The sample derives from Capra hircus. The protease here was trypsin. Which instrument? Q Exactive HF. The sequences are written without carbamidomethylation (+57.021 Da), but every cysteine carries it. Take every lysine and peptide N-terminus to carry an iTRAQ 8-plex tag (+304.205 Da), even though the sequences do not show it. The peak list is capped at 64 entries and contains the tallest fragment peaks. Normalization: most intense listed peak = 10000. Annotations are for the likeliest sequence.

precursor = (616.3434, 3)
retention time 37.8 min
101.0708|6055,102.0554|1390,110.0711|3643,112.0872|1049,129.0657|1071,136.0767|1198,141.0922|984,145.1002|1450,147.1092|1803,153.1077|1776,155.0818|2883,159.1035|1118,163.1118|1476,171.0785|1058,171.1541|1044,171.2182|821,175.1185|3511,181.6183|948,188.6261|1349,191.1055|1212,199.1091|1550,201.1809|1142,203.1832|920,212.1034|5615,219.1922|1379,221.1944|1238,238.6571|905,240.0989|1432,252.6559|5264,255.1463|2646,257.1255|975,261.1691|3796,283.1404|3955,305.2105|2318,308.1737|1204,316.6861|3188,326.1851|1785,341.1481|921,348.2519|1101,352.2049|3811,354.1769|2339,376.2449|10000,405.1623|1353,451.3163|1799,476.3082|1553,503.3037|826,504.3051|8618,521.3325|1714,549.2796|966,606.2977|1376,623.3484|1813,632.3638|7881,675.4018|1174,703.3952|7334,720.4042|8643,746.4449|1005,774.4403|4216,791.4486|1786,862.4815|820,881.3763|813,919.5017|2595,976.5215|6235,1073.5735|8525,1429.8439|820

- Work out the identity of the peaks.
  b1 = 376.2449, y6 = 720.4042, b2 = 504.3051, y11 = 1073.5735, b3 = 632.3638, b4 = 703.3952, y10 = 976.5215, imm(Q) = 101.0708, int PGG = 212.1034, b5 = 774.4403, int APGG = 283.1404, y1 = 175.1185, int PG = 155.0818, y9 = 919.5017, int PGGAA = 354.1769, whole tag = 305.2105, y5 = 623.3484, y7 = 791.4486, a2 = 476.3082, int PT = 199.1091, a1 = 348.2519, int GA = 129.0657, imm(R-NH3) = 112.0872, a5 = 746.4449, int QQ = 257.1255, y8 = 862.4815

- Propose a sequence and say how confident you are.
  AQQAAPGGAAPTIFSR
Match confidence: good

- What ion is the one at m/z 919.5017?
  At m/z 919.5017 the ion is y9, which denotes the last 9 residues (GAAPTIFSR), charge 1+.

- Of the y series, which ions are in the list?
  y1, y5, y6, y7, y8, y9, y10 and y11.